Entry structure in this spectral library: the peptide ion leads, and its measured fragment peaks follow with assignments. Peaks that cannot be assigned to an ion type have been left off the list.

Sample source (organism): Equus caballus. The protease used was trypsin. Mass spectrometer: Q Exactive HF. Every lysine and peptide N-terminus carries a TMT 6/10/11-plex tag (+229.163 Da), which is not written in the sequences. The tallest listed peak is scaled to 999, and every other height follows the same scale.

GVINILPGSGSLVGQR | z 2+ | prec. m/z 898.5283
<pre>
112.0873 45 "immonium R-NH3"
158.0922 31 "y1-NH3"
175.1189 250 "y1"
228.1342 40 "internal-IN"
230.1702 238 "intact tag"
259.1964 72 "a1"
287.1914 289 "b1"
299.1353 29 "internal-PGSG"
341.2183 29 "internal-INI"
343.1720 55 "y3-NH3"
358.2648 393 "a2"
360.1984 68 "y3"
386.1660 29 "internal-PGSGS"
386.2596 571 "b2"
442.2411 46 "y4-NH3"
459.2676 46 "y4"
471.3495 101 "a3"
499.2512 52 "internal-PGSGSL"
499.3440 309 "b3"
572.3515 38 "y5"
585.3928 60 "a4"
613.3870 905 "b4"
698.4761 309 "a5"
716.4034 28 "y7"
726.4707 559 "b5"
811.5586 52 "a6"
839.5553 545 "b6"
860.4590 54 "y9"
889.5307 77 "prec-H2O^2+"
890.0225 122 "prec-NH3^2+"
939.5016 31 "y10-H2O"
940.4853 115 "y10-NH3"
957.5111 999 "y10"
1052.5826 32 "y11-H2O"
1053.5740 48 "y11-NH3"
1070.5953 328 "y11"
1080.6632 40 "b9"
1183.6825 109 "y12"
1280.7003 37 "y13-NH3"
1297.7235 333 "y13"
1410.8052 226 "y14"
1509.8740 52 "y15"
</pre>
Conf.: almost certain, 99%